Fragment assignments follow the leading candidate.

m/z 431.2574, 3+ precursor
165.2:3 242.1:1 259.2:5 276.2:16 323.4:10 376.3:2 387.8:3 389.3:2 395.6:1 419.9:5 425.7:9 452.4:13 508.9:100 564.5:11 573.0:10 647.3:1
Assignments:
376.3: y1
323.4: y3 2+
387.8: y4 2+
452.4: y5 2+
508.9: y6 2+
573.0: y7 2+
276.2: b2
389.3: b3
647.3: b5
425.7: precursor-H2O 3+
Matches: {"FQLEELRK(+229.16)": 0.99}
Modified residues: a TMT 6/10/11-plex tag on K8
Elemental formula: C56[13C]4H99N14[15N]O16
Calculated mass: 1290.7499 Da
Share of listed intensity explained: 86%
Cleavages seen: 6 of 7
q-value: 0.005
Organism: Homo sapiens
Precursor neutral mass: 1290.750 Da
Order not shown by the fragments: L6-R7

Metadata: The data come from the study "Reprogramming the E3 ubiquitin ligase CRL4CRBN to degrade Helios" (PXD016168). In terms of species, the sample is from Homo sapiens. Sample conditions: run type: fraction series; strain: Jurkat; material: cells; health: T-cell acute lymphoblastic leukemia cell line; time: 4 hours; tmt channels: vehicle (DMSO) x3, ALV1 1 µM, ALV2 1 µM; fraction: 18. Digestion protease: trypsin. MS2 spectra: CID, acquired on Orbitrap Fusion Lumos. The fragment scans are low resolution (about ±0.5 m/z).